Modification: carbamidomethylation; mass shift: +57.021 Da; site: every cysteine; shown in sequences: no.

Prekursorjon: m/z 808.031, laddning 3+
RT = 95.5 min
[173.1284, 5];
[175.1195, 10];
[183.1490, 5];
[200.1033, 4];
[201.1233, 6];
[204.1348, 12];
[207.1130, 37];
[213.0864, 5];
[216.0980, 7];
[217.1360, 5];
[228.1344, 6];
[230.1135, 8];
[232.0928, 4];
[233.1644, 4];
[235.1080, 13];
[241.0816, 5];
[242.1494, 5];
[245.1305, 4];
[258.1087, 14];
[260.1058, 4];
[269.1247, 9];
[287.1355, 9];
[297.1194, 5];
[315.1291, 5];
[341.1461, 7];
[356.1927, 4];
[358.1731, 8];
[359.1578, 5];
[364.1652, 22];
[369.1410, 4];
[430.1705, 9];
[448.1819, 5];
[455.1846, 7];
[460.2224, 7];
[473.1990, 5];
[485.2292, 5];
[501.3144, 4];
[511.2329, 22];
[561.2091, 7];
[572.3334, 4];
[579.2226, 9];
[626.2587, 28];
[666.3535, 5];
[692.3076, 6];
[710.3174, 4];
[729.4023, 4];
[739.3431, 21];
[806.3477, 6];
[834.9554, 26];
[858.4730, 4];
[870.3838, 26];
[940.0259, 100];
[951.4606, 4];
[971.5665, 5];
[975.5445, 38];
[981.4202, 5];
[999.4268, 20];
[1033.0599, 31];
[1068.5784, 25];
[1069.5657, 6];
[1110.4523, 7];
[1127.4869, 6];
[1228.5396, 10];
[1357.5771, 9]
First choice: SFSGSMIGGIQETQEMLDFCGK (confidence 50%); SFSGSMIGGIQETQEMIDFCGK (confidence 50%)
Observed mass: 2421.071 Da
Ion assignments, taking the likeliest candidate:
[173.1284, 5] (unassigned);
[175.1195, 10] (unassigned);
[183.1490, 5] (unassigned);
[200.1033, 4] (unassigned);
[201.1233, 6] (unassigned);
[204.1348, 12] (y2);
[207.1130, 37] (a2);
[213.0864, 5] (unassigned);
[216.0980, 7] (unassigned);
[217.1360, 5] (unassigned);
[228.1344, 6] (int IGG);
[230.1135, 8] (unassigned);
[232.0928, 4] (int SGS);
[233.1644, 4] (unassigned);
[235.1080, 13] (b2);
[241.0816, 5] (unassigned);
[242.1494, 5] (unassigned);
[245.1305, 4] (unassigned);
[258.1087, 14] (unassigned);
[260.1058, 4] (unassigned);
[269.1247, 9] (unassigned);
[287.1355, 9] (unassigned);
[297.1194, 5] (unassigned);
[315.1291, 5] (unassigned);
[341.1461, 7] (int QET-18);
[356.1927, 4] (int GGIQ);
[358.1731, 8] (unassigned);
[359.1578, 5] (int QET);
[364.1652, 22] (y3);
[369.1410, 4] (unassigned);
[430.1705, 9] (unassigned);
[448.1819, 5] (b5-18);
[455.1846, 7] (unassigned);
[460.2224, 7] (unassigned);
[473.1990, 5] (unassigned);
[485.2292, 5] (unassigned);
[501.3144, 4] (unassigned);
[511.2329, 22] (y4);
[561.2091, 7] (unassigned);
[572.3334, 4] (unassigned);
[579.2226, 9] (b6-18);
[626.2587, 28] (y5);
[666.3535, 5] (unassigned);
[692.3076, 6] (b7-18);
[710.3174, 4] (b7);
[729.4023, 4] (unassigned);
[739.3431, 21] (y6);
[806.3477, 6] (b9-18);
[834.9554, 26] (unassigned);
[858.4730, 4] (unassigned);
[870.3838, 26] (y7);
[940.0259, 100] (unassigned);
[951.4606, 4] (unassigned);
[971.5665, 5] (unassigned);
[975.5445, 38] (unassigned);
[981.4202, 5] (y8-18);
[999.4268, 20] (y8);
[1033.0599, 31] (unassigned);
[1068.5784, 25] (unassigned);
[1069.5657, 6] (unassigned);
[1110.4523, 7] (y9-17);
[1127.4869, 6] (y9);
[1228.5396, 10] (y10);
[1357.5771, 9] (y11)
Likely interfering peptide: ASQADAPLPEVAEFLRPEGGLVR, charge 3, m/z 808.10; its peaks: y1 175.1195, b3 287.1355, b4 358.1731, b5 473.1990, y5 501.3144

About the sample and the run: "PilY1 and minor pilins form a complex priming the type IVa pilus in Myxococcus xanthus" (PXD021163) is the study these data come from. The biological material was derived from Myxococcus xanthus DK 1622. Proteins were subjected to digestion with trypsin. The data come from Q Exactive.